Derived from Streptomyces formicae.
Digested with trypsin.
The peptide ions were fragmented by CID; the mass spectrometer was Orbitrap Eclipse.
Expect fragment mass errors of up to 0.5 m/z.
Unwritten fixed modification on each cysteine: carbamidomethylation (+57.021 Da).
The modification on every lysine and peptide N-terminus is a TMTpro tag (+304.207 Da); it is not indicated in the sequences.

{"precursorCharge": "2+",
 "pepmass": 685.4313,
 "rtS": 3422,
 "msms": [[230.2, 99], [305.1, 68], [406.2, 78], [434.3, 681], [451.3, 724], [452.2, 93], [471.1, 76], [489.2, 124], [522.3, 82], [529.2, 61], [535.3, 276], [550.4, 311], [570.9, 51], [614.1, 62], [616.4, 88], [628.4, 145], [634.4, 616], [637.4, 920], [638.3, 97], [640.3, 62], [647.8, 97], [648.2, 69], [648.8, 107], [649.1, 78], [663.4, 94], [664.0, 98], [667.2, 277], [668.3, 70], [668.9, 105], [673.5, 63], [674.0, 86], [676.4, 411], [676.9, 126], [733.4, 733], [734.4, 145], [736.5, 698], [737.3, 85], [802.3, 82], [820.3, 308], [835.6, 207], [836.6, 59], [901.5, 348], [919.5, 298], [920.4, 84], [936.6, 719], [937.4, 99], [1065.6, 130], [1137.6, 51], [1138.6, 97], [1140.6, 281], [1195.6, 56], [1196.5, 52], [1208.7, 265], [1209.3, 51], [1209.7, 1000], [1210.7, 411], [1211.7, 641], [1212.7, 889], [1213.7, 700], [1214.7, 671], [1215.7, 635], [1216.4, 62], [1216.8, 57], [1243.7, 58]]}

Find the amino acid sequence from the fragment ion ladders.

The precursor, m/z 685.4313 with charge state 2+, has neutral mass 1368.848 Da.

y ladder from the C-terminus, baseline water + proton = 19.018:
y1 451.3: +432.3 = K(+304.21)
y2 550.4: +99.1 = V
y3 637.4: +87.0 = S
y4 736.5: +99.1 = V
y5 835.6: +99.1 = V
y6 936.6: +101.0 = T
What is left from the last y ion to MH+: 433.3 = E with the terminal +304.21

b ladder from the N-terminus, baseline proton = 1.007:
b1 434.3: +433.3 = E with the terminal +304.21
b2 535.3: +101.0 = T
b3 634.4: +99.1 = V
b4 733.4: +99.0 = V
b5 820.3: +86.9 = S
b6 919.5: +99.2 = V
(MH+ - H2O) less the final b ion: 432.3 = K(+304.21)

For the matched peptide, ETVVSVK, the calculated mass is 1368.847 Da.

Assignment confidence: 99%
Assigned peaks: 451.3 y1, 550.4 y2, 637.4 y3, 736.5 y4, 835.6 y5, 936.6 y6, 434.3 b1, 535.3 b2, 634.4 b3, 733.4 b4, 820.3 b5, 919.5 b6, 616.4 b3-H2O, 901.5 b6-H2O, 406.2 a1, 676.4 precursor-H2O 2+, 452.2 y1 isotope, 638.3 y3 isotope, 734.4 b4 isotope, 737.3 y4 isotope, 836.6 y5 isotope, 920.4 b6 isotope, 937.4 y6 isotope